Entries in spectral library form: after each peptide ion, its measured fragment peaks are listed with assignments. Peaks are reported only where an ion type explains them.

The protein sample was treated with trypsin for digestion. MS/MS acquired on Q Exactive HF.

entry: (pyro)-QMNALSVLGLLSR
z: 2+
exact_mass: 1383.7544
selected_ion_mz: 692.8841
masses: [101.0714,158.0922,175.1188,187.1077,201.1231,215.0847,243.0792,262.1506,272.1600,284.1962,357.1221,375.2343,400.1639,428.1591,488.3195,513.2493,541.2449,545.3406,610.2639,628.2742,640.4110,658.4232,709.3323,757.4916,826.5113,844.5233,957.6077,1028.6399]
heights: [12,54,134,13,20,46,59,172,18,16,999,118,109,799,43,16,113,358,105,17,12,318,36,167,11,685,208,13]
ion: ["Q immonium","y1-NH3","y1","internal SV","internal LS","a2","b2","y2","internal ALS","internal LGL","b3","y3","a4","b4","y4","a5","b5","y5","b6-H2O","b6","y6-H2O","y6","b7-H2O","y7","y8-H2O","y8","y9","y10"]
Posterior probability: 99%

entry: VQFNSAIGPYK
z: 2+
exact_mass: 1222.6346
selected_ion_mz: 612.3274
masses: [86.0969,101.0712,120.0809,129.1022,136.0756,147.1127,211.1076,228.1340,310.1759,375.2023,407.2285,464.2498,553.7862,577.3351,648.3710,735.4030,849.4459,996.5152,1107.5430]
heights: [999,120,408,406,584,195,106,230,19,16,77,149,48,51,25,41,61,159,21]
ion: ["L/I immonium","Q immonium","F immonium","y1-H2O","Y immonium","y1","b2-NH3","b2","y2","b3","y3","y4","y10-H2O²⁺","y5","y6","y7","y8","y9","y10-NH3"]
Posterior probability: 99%

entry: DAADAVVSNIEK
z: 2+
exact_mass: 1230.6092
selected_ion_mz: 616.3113
masses: [86.0968,129.1021,147.1125,187.0710,258.1079,276.1545,355.1241,373.1346,416.1757,426.1609,444.1721,525.2301,543.2394,770.4349,788.4496,859.4873,974.5146]
heights: [999,573,416,200,387,81,188,354,73,118,181,22,48,15,572,233,177]
ion: ["L/I immonium","y1-H2O","y1","b2","b3","y2","b4-H2O","b4","a5","b5-H2O","b5","b6-H2O","b6","y7-H2O","y7","y8","y9"]
Posterior probability: 98%

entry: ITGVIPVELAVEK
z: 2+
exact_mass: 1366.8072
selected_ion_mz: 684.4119
masses: [129.1022,147.1126,187.1439,197.1282,215.1387,254.1495,258.1443,272.1599,276.1548,314.1707,326.1704,343.2334,353.2182,371.2281,375.2219,413.2385,439.2549,442.7577,446.2599,456.3175,484.3123,499.2997,510.2919,559.3448,581.3667,609.3600,688.3857,787.4553,866.4968,884.5073,997.5915,1153.6823,1254.7310]
heights: [282,120,457,200,503,375,483,209,49,40,150,561,44,546,59,36,124,131,105,73,44,29,218,95,22,152,64,38,21,999,250,179,43]
ion: ["y1-H2O","y1","a2","b2-H2O","b2","b3-H2O","y2-H2O","b3","y2","internal ELA","internal PVE","a4","b4-H2O","b4","y3","internal VELA","internal IPVE","y8²⁺","y4","a5","b5","y9²⁺","internal PVELA","y5","b6","internal PVELAV","y6","y7","y8-H2O","y8","y9","y11","y12"]
Posterior probability: 99%

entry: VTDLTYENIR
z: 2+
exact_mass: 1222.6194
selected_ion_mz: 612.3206
masses: [86.0968,102.0552,136.0755,173.1282,187.1438,201.1231,215.1389,228.1335,229.1180,298.1390,312.1548,316.1496,330.1653,402.2444,531.2901,694.3505,795.3976,908.4843,1023.5089,1124.5536]
heights: [999,139,510,238,93,408,94,43,142,73,21,103,47,33,39,92,186,75,133,32]
ion: ["L/I immonium","E immonium","Y immonium","a2","internal LT-CO","b2","internal LT","internal NI","internal DL","b3-H2O","internal TDL-H2O","b3","internal TDL","y3","y4","y5","y6","y7","y8","y9"]
Posterior probability: 99%

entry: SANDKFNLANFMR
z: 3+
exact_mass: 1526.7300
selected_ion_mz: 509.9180
masses: [120.0808,159.0762,175.1187,306.1589,391.1960,453.2269,550.2429,567.2695,570.8008,638.3066,685.3318,751.3875,777.3489,865.4301,1012.4998]
heights: [999,127,279,64,32,54,35,153,30,128,24,38,58,36,72]
ion: ["F immonium","b2","y1","y2","internal DKF","y3","y4-NH3","y4","y9²⁺","y5","y11²⁺","y6","b7","y7","y8"]
Posterior probability: 99%